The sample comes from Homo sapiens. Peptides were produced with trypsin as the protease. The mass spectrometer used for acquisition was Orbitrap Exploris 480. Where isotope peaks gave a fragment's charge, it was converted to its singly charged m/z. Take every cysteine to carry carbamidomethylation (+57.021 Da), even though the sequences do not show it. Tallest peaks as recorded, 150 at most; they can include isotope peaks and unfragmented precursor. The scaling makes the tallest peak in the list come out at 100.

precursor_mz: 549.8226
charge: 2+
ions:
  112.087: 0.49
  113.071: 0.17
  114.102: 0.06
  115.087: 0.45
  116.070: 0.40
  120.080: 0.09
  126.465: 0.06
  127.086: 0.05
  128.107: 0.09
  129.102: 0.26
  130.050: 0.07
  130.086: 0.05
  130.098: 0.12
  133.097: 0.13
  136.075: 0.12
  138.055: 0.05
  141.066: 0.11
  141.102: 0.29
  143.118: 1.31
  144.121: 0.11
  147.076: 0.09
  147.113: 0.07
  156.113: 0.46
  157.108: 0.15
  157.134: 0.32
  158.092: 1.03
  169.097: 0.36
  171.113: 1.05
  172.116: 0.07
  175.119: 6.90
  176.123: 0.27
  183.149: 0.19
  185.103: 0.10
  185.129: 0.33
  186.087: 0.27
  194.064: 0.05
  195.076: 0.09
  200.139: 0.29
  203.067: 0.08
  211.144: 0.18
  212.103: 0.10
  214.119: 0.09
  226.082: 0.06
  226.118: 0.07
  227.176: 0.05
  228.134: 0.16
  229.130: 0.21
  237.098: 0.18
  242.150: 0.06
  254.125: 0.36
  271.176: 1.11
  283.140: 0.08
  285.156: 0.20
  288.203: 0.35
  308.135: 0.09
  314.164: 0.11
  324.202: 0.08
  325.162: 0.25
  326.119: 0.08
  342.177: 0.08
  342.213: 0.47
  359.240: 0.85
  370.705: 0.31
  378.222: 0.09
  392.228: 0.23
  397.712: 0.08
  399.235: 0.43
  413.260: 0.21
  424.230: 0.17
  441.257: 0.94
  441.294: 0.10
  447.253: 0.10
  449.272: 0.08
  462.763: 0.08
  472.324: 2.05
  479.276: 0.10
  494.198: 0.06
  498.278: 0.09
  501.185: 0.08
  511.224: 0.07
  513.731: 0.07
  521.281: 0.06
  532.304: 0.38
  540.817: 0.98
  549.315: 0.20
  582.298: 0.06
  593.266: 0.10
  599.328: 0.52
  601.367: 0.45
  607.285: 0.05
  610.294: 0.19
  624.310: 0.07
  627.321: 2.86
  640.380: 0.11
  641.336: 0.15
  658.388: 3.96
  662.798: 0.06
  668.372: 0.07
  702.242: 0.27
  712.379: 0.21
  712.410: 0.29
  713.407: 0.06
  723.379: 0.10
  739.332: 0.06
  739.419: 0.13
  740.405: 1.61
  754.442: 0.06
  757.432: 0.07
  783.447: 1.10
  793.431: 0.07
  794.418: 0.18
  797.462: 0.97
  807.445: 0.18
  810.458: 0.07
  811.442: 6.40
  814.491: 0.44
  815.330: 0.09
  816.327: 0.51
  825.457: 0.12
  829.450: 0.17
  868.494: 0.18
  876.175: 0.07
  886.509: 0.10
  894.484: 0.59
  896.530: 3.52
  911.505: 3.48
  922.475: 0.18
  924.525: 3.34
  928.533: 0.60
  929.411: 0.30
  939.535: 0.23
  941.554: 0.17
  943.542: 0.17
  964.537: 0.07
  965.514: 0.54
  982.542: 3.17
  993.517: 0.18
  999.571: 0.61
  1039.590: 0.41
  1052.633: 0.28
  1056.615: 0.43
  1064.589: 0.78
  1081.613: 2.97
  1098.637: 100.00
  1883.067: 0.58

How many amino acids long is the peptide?
The peptide is 10 residues long.

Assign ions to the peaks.
175.119	y1+
288.203	y2+
359.240	y3+
472.324	y4+
601.367	y5+
658.388	y6+
814.491	y7+
928.533	y8+
999.571	y9+
171.113	b2+
285.156	b3+
441.257	b4+
498.278	b5+
627.321	b6+
314.164	b6++
740.405	b7+
370.705	b7++
811.442	b8+
924.525	b9+
462.763	b9++
157.108	y1-H2O+
158.092	y1-NH3+
271.176	y2-NH3+
342.213	y3-NH3+
640.380	y6-H2O+
797.462	y7-NH3+
399.235	y7-NH3++
911.505	y8-NH3+
982.542	y9-NH3+
424.230	b4-NH3+
610.294	b6-NH3+
723.379	b7-NH3+
793.431	b8-H2O+
794.418	b8-NH3+
397.712	b8-NH3++
143.118	a2+
413.260	a4+
599.328	a6+
712.410	a7+
783.447	a8+
896.530	a9+
540.817	prec-H2O++
1098.637	prec+
112.087	Imm-R-NH3
144.121	a2+ isotope
172.116	b2+ isotope
176.123	y1+ isotope
713.407	a7+ isotope

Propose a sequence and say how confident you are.
* VANRGEIAIR | confident

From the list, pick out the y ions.
y1, y2, y3, y4, y5, y6, y7, y8 and y9.